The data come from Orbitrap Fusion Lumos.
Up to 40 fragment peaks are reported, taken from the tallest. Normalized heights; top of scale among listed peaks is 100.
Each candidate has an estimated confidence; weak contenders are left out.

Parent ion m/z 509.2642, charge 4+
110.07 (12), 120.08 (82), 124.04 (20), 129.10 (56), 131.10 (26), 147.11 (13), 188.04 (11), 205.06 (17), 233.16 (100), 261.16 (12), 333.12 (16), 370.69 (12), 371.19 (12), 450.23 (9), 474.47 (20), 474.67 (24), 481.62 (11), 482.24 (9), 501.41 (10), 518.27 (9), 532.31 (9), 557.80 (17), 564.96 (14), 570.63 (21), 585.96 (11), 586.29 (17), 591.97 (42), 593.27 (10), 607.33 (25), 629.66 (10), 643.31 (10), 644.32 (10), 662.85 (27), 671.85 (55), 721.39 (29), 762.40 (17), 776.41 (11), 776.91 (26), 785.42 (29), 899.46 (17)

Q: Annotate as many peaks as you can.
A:
  147.11 y1 +K
  532.31 y5
  762.40 y7 +TE
  899.46 y8 +H
  450.23 y8²⁺
  557.80 y10²⁺ +SK
  607.33 y11²⁺ +V
  671.85 y12²⁺ +E
  721.39 y13²⁺ +V
  785.42 y14²⁺ +Q
  591.97 y16³⁺ +GM[Oxidation]
  629.66 y17³⁺ +I
  261.16 b2 +FI
  593.27 b5 +GM[Oxidation]Q
  129.10 y1-H2O
  644.32 y6-NH3
  662.85 y12-H2O²⁺
  776.41 y14-H2O²⁺
  776.91 y14-NH3²⁺
  233.16 a2
  205.06 GM[Oxidation] internal
  333.12 GM[Oxidation]Q internal
  110.07 immonium H
  120.08 immonium F

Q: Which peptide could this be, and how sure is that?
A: FIGM[Oxidation]QVEVSKHTEGAKEK (confidence 99%)

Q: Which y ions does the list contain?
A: y1, y5, y7, y8, y10, y11, y12, y13, y14, y16 and y17.

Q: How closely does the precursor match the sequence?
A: We calculate m/z 509.2636, so the error is +1.2 ppm.

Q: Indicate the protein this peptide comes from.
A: Phototropin-1 (PHOT1, O48963), residues 293 to 310.

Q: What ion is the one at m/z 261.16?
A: m/z 261.16 = b2; the first 2 residues (FI), charge 1+.